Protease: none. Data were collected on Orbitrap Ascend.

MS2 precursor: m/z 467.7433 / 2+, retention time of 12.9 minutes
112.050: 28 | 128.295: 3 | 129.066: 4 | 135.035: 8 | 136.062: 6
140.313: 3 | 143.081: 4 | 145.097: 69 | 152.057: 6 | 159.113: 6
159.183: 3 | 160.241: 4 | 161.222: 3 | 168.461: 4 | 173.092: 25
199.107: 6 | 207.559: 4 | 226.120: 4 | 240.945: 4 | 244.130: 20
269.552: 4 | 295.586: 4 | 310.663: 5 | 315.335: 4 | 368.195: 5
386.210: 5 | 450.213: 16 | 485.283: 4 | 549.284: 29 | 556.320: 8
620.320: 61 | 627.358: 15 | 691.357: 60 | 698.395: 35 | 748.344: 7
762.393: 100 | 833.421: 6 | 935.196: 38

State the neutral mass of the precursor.
933.472 Da, from (m/z − 1.00728) × 2.

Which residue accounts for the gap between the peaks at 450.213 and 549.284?
The step is 99.071; valine (V) has residue mass 99.068 and matches it.

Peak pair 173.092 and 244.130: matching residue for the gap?
The gap amounts to 71.038; the matching residue is alanine (A) at residue mass 71.037.

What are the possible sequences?
TAAAAVRQM(+15.99)
Est. probability: 99%

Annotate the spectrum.
762.393 y7; 145.097 a2; 620.320 y5; 691.357 y6; 698.395 y7-64; 549.284 y4; 173.092 b2; 244.130 b3; 450.213 y3; 627.358 y6-64; 556.320 y5-64; 310.663 y5^2+; 368.195 b5-18; 485.283 y4-64; 226.120 b3-18; 143.081 int AA